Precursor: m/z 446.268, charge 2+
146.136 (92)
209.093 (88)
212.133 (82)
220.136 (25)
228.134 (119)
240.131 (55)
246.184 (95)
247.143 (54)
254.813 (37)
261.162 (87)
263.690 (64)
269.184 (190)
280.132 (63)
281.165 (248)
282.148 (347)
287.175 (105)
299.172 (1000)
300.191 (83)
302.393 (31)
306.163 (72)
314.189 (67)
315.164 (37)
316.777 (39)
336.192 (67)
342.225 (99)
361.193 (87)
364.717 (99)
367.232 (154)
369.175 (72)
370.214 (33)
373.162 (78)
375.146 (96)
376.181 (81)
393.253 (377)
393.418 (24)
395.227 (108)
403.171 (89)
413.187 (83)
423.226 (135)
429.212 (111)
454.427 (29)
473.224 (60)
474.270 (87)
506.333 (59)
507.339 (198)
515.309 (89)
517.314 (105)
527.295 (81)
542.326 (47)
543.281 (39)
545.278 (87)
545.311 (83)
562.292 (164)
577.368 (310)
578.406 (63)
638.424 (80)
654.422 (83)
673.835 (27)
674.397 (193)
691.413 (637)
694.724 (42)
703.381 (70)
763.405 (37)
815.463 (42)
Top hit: SLNALFVK, firm, 98%
PTMs: none
Elemental formula: C42H70N10O11
Monoisotopic mass: 890.5226 Da
Explained intensity: 38%
Backbone bonds with an ion: 5 of 7
Precursor neutral mass: 890.521 Da
Ions assigned: y2 at 246.18 | a3 at 287.18 | int(LNA) at 299.17 | b3 at 315.16 | b4-NH3 at 369.18 | y3 at 393.25 | y4 at 506.33 | y5 at 577.37 | y6-NH3 at 674.40 | y6 at 691.41

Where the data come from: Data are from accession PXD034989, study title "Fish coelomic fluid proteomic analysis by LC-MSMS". The digestion used trypsin. Spectra were acquired on timsTOF Pro.